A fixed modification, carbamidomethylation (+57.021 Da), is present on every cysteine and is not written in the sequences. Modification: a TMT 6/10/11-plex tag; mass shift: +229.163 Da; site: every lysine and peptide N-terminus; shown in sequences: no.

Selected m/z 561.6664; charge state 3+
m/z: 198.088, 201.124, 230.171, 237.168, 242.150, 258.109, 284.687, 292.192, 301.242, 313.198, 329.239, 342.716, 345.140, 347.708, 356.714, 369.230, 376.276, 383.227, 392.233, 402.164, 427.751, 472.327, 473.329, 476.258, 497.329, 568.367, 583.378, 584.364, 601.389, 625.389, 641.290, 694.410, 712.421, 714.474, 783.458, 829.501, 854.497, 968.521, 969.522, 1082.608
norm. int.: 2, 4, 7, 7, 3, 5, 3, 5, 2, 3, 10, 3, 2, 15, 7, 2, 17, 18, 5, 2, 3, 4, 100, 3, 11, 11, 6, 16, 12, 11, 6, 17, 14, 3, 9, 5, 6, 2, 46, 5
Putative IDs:
1) VPAAGSAAN[+0.9840]IQPK: 0.99
Modified residues: deamidation on N9
Elemental formula: C69[13C]8H129N17[15N]2O22
Calculated monoisotopic mass: 1681.9769 Da
Precursor mass error: +0.3 ppm
Matched intensity: 79%
Cleavages seen: 11 of 12
Species: Chlamydomonas reinhardtii
Residues the ladder does not order: P2-A3
Peak labels: cleaved tag = 230.171 | y2^2+ = 237.168 | internal IQ = 242.150 | internal AAN[+0.9840] = 258.109 | a1 = 301.242 | b1 = 329.239 | internal SAAN[+0.9840] = 345.140 | y1 = 376.276 | y2 = 473.329 | b3 = 497.329 | b4 = 568.367 | y3-H2O = 583.378 | y3-NH3 = 584.364 | y3 = 601.389 | b5 = 625.389 | b6-H2O = 694.410 | b6 = 712.421 | y4 = 714.474 | b7 = 783.458 | y5 = 829.501 | b8 = 854.497 | b9 = 969.522 | b10 = 1082.608

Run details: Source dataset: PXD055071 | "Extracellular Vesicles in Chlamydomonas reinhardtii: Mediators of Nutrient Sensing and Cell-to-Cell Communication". Sample origin: Chlamydomonas reinhardtii. Cells grown in TAP or nitrogen-free TAP under continuous light at 25 °C; extracellular vesicles isolated from culture medium and proteins analysed by LC-MS/MS on an Orbitrap Fusion. Experimental condition: material: extracellular vesicles from culture medium. Proteins were subjected to digestion with trypsin. Data were collected with HCD fragmentation on Orbitrap Fusion.